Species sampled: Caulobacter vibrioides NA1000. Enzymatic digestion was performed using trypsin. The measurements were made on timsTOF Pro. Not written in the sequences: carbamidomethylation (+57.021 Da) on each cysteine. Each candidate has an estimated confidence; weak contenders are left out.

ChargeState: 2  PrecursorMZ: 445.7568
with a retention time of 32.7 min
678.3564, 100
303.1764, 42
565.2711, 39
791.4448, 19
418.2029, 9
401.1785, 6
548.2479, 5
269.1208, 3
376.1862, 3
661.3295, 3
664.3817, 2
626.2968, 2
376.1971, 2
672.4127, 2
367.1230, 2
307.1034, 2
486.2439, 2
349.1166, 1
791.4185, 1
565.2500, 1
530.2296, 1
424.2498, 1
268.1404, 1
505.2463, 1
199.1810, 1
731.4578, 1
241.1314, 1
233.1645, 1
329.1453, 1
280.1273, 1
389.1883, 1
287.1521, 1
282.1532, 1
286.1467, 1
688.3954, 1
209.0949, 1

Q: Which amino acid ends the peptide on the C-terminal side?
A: Arginine, i.e. R.

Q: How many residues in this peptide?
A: 7 residues.

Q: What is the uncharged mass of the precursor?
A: Multiplying (m/z − 1.00728) by 2 gives a neutral mass of 889.499 Da.

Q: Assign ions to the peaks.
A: y2 +QR = 303.18; y3 +D = 418.20; y4 +F = 565.27; y5 +L = 678.36; y6 +I = 791.44; y2-NH3 = 286.15; y3-NH3 = 401.18; y4-NH3 = 548.25; y5-NH3 = 661.33; LFD internal = 376.19

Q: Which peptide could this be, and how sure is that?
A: VILFDQR
Certainty: almost certain

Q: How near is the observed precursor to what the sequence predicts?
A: The calculated value is m/z 445.7584, and the resulting error is -3.5 ppm.